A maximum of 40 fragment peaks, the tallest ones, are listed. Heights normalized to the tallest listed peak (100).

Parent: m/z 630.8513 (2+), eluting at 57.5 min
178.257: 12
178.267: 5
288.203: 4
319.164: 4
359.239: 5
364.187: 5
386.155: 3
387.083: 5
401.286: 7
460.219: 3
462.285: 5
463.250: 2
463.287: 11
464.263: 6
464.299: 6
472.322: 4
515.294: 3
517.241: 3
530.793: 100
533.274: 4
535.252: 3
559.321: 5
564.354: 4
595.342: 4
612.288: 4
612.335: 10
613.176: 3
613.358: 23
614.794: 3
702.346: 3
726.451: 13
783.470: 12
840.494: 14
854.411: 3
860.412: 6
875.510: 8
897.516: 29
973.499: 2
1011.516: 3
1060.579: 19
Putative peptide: SIYGGGPEVILR (secure, 99%)
Mods: none | Chemical formula: C57H93N15O17 | Monoisotopic mass: 1259.6874 Da | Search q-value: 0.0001 | Taxon: Homo sapiens | Neutral mass: 1259.688 Da
Ion assignments: y(2) at 288.203, y(3) at 401.286, y(6) at 726.451, y(7) at 783.470, y(8) at 840.494, y(9) at 897.516, y(10) at 1060.579, y(10)(2+) at 530.793, b(3) at 364.187, b(6) at 535.252, b(9) at 860.412, b(10) at 973.499, b(5)-18 at 460.219, b(6)-18 at 517.241

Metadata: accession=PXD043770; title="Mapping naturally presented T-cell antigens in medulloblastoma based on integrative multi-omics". The sample analysed here came from Homo sapiens. Experimental condition: material: brain tumor tissue; clinical group: medulloblastoma; extract: HLA class I immunoprecipitation (W6/32). Take into account that no protease digestion was applied to these peptides. MS/MS on Orbitrap Fusion Lumos, fragmentation by CID.